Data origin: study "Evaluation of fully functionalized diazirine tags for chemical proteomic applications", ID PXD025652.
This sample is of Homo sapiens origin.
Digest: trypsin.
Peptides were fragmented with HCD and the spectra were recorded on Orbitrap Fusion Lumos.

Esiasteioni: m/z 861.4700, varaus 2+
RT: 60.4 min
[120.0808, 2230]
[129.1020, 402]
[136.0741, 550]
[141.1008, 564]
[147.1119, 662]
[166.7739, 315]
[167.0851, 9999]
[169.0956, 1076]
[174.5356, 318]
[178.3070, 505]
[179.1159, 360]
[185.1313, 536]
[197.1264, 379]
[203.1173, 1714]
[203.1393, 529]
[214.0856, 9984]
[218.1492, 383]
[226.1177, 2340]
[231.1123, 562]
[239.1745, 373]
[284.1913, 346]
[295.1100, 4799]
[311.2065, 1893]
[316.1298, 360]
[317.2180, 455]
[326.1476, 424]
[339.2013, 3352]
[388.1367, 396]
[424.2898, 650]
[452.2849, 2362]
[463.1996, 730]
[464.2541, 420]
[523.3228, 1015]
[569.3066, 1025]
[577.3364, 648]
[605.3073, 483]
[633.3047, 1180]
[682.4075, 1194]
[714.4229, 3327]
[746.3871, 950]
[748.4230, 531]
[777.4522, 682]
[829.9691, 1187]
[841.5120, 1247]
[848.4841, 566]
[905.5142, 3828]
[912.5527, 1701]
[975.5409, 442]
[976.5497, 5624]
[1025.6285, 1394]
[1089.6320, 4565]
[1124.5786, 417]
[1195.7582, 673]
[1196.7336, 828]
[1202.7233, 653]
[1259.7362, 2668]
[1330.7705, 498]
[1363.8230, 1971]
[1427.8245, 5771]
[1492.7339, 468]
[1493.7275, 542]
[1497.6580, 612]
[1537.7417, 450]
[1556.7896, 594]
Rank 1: FM[Oxidation]PAGLIAGASLLM[Oxidation]VAK
Confidence in the match: 99%
Mods: oxidation on M2 and oxidation on M14 | Monoisotopic mass: 1720.9256 Da | Error: -0.1 ppm | Share of listed intensity explained: 62% | Bonds covered: 14 of 16 | From protein: Transmembrane protein 14C (TMEM14C, Q9P0S9) | Protein positions: 86-102 | Taxon: Homo sapiens | Order taken from the database: F1-M2, S11-L12
Annotated peaks:
[120.0808, 2230] [Imm-F]
[129.1020, 402] [y1-H2O]
[136.0741, 550] [none]
[141.1008, 564] [PA-CO internal]
[147.1119, 662] [y1]
[166.7739, 315] [none]
[167.0851, 9999] [none]
[169.0956, 1076] [PA internal]
[174.5356, 318] [none]
[178.3070, 505] [none]
[179.1159, 360] [none]
[185.1313, 536] [none]
[197.1264, 379] [none]
[203.1173, 1714] [none]
[203.1393, 529] [none]
[214.0856, 9984] [none]
[218.1492, 383] [y2]
[226.1177, 2340] [PAG internal]
[231.1123, 562] [b2-CH4SO]
[239.1745, 373] [none]
[284.1913, 346] [none]
[295.1100, 4799] [b2]
[311.2065, 1893] [none]
[316.1298, 360] [M[Oxidation]PA internal]
[317.2180, 455] [y3]
[326.1476, 424] [none]
[339.2013, 3352] [PAGL internal]
[388.1367, 396] [none]
[424.2898, 650] [none]
[452.2849, 2362] [PAGLI internal]
[463.1996, 730] [b4]
[464.2541, 420] [y4]
[523.3228, 1015] [PAGLIA internal]
[569.3066, 1025] [b6-CH4SO]
[577.3364, 648] [y5]
[605.3073, 483] [a6]
[633.3047, 1180] [b6]
[682.4075, 1194] [none]
[714.4229, 3327] [y15²⁺]
[746.3871, 950] [b7]
[748.4230, 531] [none]
[777.4522, 682] [y7]
[829.9691, 1187] [none]
[841.5120, 1247] [y9-CH4SO]
[848.4841, 566] [y8]
[905.5142, 3828] [y9]
[912.5527, 1701] [y10-CH4SO]
[975.5409, 442] [none]
[976.5497, 5624] [y10]
[1025.6285, 1394] [y11-CH4SO]
[1089.6320, 4565] [y11]
[1124.5786, 417] [none]
[1195.7582, 673] [none]
[1196.7336, 828] [none]
[1202.7233, 653] [y12]
[1259.7362, 2668] [y13]
[1330.7705, 498] [y14]
[1363.8230, 1971] [y15-CH4SO]
[1427.8245, 5771] [y15]
[1492.7339, 468] [none]
[1493.7275, 542] [none]
[1497.6580, 612] [none]
[1537.7417, 450] [none]
[1556.7896, 594] [none]